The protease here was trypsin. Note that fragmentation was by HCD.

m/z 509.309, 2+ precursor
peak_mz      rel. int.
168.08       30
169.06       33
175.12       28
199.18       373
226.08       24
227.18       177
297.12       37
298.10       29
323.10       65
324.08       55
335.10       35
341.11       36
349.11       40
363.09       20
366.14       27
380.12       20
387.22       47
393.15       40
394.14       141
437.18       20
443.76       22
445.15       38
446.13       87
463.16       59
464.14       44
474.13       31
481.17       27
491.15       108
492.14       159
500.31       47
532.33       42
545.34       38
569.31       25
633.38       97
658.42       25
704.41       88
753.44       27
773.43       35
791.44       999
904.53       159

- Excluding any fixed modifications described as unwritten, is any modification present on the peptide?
  None to report.

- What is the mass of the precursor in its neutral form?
  Take the m/z, subtract 1.00728, multiply what remains by 2, and you get 1016.603 Da.

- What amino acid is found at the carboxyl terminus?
  Arginine, written R.

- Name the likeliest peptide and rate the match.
  ILSATMLLR [high]

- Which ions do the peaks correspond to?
  y1 = 175.12, y4 = 532.33, y5 = 633.38, y6 = 704.41, y7 = 791.44, y8 = 904.53, b2 = 227.18, y7-H2O = 773.43, y7-H2O++ = 387.22, y8-H2O++ = 443.76, a2 = 199.18, p-H2O++ = 500.31

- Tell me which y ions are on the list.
  y1, y4, y5, y6, y7 and y8.

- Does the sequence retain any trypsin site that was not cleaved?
  The peptide contains none.